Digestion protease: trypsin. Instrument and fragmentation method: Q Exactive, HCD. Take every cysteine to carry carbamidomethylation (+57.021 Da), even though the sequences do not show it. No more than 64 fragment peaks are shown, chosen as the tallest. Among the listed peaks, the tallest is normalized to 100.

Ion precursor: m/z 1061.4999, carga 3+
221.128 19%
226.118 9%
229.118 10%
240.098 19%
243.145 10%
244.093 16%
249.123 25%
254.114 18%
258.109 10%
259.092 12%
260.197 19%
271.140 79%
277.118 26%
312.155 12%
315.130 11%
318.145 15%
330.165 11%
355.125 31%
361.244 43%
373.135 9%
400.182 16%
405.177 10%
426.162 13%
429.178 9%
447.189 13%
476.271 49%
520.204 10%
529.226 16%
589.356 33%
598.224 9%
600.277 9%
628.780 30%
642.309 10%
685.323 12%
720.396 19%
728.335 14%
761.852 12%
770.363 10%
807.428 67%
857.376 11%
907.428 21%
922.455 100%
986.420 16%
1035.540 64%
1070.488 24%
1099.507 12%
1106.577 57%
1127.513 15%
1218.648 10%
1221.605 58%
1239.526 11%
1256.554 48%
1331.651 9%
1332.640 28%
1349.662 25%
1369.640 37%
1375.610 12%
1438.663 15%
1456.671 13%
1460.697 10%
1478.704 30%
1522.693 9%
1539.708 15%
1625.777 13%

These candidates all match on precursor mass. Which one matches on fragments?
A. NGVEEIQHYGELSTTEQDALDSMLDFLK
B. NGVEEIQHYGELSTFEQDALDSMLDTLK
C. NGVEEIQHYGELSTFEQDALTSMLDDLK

Answer: B
Per candidate, the matched b and y ions number 15 for A, 26 for B and 21 for C.

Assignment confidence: 99%
Annotated peaks: 221.13 (int. TF-CO); 229.12 (int. VE); 240.10 (int. EQ-H2O); 243.15 (a3); 244.09 (int. QD); 249.12 (int. TF); 254.11 (b3-NH3); 258.11 (int. EQ); 259.09 (int. EE); 260.20 (y2); 271.14 (b3); 277.12 (int. FE); 312.16 (int. ELS-H2O); 315.13 (int. QDA); 330.17 (int. ELS); 355.13 (int. EQD-H2O); 361.24 (y3); 373.14 (int. EQD); 400.18 (b4); 405.18 (int. FEQ); 447.19 (int. LDSM); 476.27 (y4); 520.20 (int. FEQD); 529.23 (b5); 589.36 (y5); 628.78 (b11++); 642.31 (b6); 685.32 (b12++); 720.40 (y6); 770.36 (b7); 807.43 (y7); 907.43 (b8); 922.46 (y8); 1035.54 (y9); 1070.49 (b9); 1106.58 (y10); 1127.51 (b10); 1221.61 (y11); 1239.53 (b11-NH3); 1256.55 (b11); 1331.65 (y12-H2O); 1332.64 (y12-NH3); 1349.66 (y12); 1369.64 (b12); 1438.66 (b13-H2O); 1456.67 (b13); 1460.70 (y13-H2O); 1478.70 (y13); 1539.71 (b14-H2O); 1625.78 (y14)